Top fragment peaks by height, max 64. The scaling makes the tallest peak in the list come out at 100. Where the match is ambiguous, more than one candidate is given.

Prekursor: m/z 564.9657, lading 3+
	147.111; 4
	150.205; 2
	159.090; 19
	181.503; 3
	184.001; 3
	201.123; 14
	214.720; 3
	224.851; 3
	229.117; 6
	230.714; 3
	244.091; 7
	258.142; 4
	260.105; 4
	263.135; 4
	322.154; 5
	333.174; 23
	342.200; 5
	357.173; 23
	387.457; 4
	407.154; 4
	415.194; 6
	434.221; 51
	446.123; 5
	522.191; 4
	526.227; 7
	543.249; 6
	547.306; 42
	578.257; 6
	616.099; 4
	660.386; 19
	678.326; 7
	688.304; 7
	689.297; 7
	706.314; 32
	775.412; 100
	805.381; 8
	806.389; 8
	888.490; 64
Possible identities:
* QDIWYVIDLLTGEK: 99%
PTMs: none | Elemental formula: C79H121N17O24 | Calculated monoisotopic mass: 1691.8770 Da | Matched intensity: 87% | Cleavages seen: 11 of 13 | Protein: Serine/threonine-protein kinase/endoribonuclease IRE1 (ERN1, O75460) | Protein positions: 122-135 | Protein's organism: Homo sapiens | Observed mass: 1691.875 Da | Stretches of unproven order: Q1-D2, G12-E13
Fragment assignments:
147.11 y1+
159.09 imm(W)
201.12 internal-DI-CO
229.12 internal-DI
244.09 b2+
258.14 y2-H2O+
263.14 internal-YV
333.17 y3+
342.20 internal-IDL
357.17 b3+
415.19 internal-DIW
434.22 y4+
526.23 b4-NH3+
543.25 b4+
547.31 y5+
578.26 internal-DIWY
660.39 y6+
688.30 b5-H2O+
706.31 b5+
775.41 y7+
805.38 b6+
888.49 y8+

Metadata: The specimen is from Homo sapiens. The sample: strain: LS174T; material: colon epithelial cell line. The proteins had been digested by trypsin. Data acquired on Q Exactive. Multiply charged fragments may be listed at their singly charged m/z, since the data were charge-deconvoluted.